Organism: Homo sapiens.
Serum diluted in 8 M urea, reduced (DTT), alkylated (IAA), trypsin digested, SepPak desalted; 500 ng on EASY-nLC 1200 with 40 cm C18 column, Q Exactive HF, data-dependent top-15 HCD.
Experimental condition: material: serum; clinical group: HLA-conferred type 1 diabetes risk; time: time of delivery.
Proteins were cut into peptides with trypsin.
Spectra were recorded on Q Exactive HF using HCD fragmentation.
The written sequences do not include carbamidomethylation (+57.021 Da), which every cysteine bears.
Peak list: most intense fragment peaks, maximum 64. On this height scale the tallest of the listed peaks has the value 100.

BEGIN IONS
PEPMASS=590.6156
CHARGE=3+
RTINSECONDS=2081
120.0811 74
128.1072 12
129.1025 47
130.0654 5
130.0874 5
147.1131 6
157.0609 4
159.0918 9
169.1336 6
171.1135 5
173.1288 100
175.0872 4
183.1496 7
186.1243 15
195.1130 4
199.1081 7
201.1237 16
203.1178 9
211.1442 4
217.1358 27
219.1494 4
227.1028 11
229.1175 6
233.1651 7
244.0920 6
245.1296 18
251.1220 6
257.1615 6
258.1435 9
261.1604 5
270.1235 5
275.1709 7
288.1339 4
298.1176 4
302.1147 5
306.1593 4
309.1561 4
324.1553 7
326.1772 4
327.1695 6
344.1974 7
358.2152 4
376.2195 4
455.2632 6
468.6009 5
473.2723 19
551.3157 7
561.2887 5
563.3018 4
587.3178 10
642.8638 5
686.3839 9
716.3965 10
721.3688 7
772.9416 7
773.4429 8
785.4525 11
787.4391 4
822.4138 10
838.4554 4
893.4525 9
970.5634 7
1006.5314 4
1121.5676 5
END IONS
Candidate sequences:
- EWFWDLATGTMKER (confidence 0.90)
Molecular formula: C81H116N20O23S
Monoisotopic mass: 1768.8243 Da
Precursor mass error: +0.4 ppm
Intensity explained: 20%
Protein match: Hemopexin (HPX, P02790)
Residues: 167-180
Protein's organism: Homo sapiens
Order not shown by the fragments: E1-W4, G9-T10, M11-R14
Labelled peaks:
mz,ion
120.08,imm(F)
159.09,imm(W)
288.13,a2
298.12,b2-H2O
561.29,y10²⁺
563.30,y4
721.37,y6
822.41,y7
893.45,y8
1006.53,y9
1121.57,y10